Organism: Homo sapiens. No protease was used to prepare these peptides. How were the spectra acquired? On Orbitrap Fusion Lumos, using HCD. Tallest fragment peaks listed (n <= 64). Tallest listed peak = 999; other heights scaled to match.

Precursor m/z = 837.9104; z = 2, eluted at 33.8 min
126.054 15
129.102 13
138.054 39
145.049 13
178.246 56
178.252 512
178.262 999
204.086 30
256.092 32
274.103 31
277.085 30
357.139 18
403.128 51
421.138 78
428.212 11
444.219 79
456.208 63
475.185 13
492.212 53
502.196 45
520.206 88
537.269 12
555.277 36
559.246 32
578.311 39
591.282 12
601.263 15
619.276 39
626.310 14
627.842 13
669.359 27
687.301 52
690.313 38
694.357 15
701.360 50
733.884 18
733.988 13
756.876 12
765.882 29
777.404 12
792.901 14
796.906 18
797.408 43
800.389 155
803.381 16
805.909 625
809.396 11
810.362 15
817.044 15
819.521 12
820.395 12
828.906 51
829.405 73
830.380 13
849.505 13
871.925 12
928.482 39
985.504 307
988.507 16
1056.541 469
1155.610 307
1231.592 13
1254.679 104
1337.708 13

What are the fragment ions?
444.219 = y4, 559.246 = y5, 687.301 = y6, 800.389 = y7, 928.482 = y8, 985.504 = y9, 1056.541 = y10, 1155.610 = y11, 578.311 = y11++, 1254.679 = y12, 627.842 = y12++, 701.360 = y13++, 765.882 = y14++, 809.396 = y15++, 274.103 = b3, 421.138 = b4, 520.206 = b5, 619.276 = b6, 690.313 = b7, 988.507 = b10, 1231.592 = b12, 694.357 = b13++, 1337.708 = y13-CH4SO, 669.359 = y13-CH4SO++, 733.884 = y14-CH4SO++, 756.876 = y14-H2O++, 256.092 = b3-H2O, 357.139 = b4-CH4SO, 403.128 = b4-H2O, 456.208 = b5-CH4SO, 502.196 = b5-H2O, 555.277 = b6-CH4SO, 601.263 = b6-H2O, 626.310 = b7-CH4SO, 492.212 = a5, 591.282 = a6, 805.909 = p-CH4SO++, 828.906 = p-H2O++, 277.085 = internal-EM[+15.9949], 829.405 = p-H2O++ M+1

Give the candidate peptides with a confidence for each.
GSEM[+15.9949]VVAGKLQDRGPD
Chance of being right: 99%

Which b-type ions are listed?
b3, b4, b5, b6, b7, b10, b12 and b13.

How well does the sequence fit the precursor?
The theoretical m/z is 837.9094, which gives an error of +1.2 ppm.

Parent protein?
Inter-alpha-trypsin inhibitor heavy chain H4 (ITIH4, Q14624), residues 488 to 503.

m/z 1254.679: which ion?
m/z 1254.679 = y12; the last 12 residues (VVAGKLQDRGPD), charge 1+.